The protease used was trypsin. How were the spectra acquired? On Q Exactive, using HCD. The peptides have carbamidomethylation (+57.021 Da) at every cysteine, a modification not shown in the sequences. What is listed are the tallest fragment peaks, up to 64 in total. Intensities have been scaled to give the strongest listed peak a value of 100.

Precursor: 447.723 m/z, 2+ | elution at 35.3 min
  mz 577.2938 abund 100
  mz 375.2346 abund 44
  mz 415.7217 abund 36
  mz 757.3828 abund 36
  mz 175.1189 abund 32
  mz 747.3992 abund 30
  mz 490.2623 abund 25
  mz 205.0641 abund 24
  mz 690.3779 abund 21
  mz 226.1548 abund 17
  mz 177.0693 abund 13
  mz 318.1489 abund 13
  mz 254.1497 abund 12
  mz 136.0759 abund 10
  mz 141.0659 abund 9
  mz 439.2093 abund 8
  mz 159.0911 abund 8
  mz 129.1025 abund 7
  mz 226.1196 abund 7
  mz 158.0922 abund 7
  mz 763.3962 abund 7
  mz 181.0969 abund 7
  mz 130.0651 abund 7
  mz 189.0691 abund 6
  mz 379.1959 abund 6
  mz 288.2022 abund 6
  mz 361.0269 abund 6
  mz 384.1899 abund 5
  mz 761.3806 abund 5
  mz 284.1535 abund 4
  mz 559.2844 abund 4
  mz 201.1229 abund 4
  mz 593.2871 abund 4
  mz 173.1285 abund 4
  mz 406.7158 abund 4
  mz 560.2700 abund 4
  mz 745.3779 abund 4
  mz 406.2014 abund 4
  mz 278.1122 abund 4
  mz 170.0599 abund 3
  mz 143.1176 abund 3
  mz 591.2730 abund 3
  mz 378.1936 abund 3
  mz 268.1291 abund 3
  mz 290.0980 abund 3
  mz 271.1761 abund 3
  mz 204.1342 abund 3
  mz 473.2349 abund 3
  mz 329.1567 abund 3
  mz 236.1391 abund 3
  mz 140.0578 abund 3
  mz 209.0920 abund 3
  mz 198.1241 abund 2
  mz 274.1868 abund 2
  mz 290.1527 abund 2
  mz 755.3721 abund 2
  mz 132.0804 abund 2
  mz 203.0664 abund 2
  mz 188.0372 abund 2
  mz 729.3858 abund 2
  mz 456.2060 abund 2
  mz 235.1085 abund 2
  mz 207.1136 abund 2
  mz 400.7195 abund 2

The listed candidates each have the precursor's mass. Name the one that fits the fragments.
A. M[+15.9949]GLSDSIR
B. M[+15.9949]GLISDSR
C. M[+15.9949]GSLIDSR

(A)
Number of matched b and y ions: 9 for A, 6 for B and 5 for C.

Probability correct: 0.99
Identified fragments:
141.0659  b2-CH4SO
158.0922  y1-NH3
173.1285  int. LS-CO
175.1189  y1
177.0693  a2
201.1229  int. LS
203.0664  int. SD
205.0641  b2
254.1497  b3-CH4SO
271.1761  y2-NH3
288.2022  y2
290.0980  int. SDS
290.1527  a3
318.1489  b3
375.2346  y3
415.7217  parent-CH4SO²⁺
439.2093  parent-NH3²⁺
456.2060  b5-CH4SO
473.2349  y4-NH3
490.2623  y4
559.2844  y5-H2O
560.2700  y5-NH3
577.2938  y5
690.3779  y6
729.3858  y7-H2O
747.3992  y7